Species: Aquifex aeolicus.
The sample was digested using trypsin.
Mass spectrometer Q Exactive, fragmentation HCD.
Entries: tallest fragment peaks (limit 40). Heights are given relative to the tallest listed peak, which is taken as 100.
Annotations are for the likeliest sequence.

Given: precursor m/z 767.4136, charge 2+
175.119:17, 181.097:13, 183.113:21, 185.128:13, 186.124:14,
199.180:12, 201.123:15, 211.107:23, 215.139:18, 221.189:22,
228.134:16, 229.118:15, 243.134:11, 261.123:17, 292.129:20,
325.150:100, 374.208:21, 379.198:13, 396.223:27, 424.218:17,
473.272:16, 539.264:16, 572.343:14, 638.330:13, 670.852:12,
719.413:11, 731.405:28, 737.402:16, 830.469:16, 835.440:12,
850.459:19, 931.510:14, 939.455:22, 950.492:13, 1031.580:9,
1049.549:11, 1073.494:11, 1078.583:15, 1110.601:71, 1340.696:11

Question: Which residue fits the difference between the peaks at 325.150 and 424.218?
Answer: The two peaks differ by 99.068; this matches valine (V), residue mass 99.068.

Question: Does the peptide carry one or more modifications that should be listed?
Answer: Modified: yes (cyclisation to pyroglutamate on the N-terminus).

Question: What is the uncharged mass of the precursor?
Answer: 1532.813 Da, found by subtracting 1.00728 from the m/z and multiplying the difference by 2.

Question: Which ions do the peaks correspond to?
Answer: y4 (539.264), y5 (638.330), y6 (737.402), y9 (1110.601), b2 (211.107), b3 (325.150), b4 (424.218), a2 (183.113), a4 (396.223), int PYI (374.208), int VPYI (473.272), int PYIVV (572.343), int PYIVVF (719.413)

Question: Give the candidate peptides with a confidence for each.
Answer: (pyro)-QVNVPYIVVFMNK
Match confidence: confident, 99%

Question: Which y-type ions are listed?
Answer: y4, y5, y6 and y9.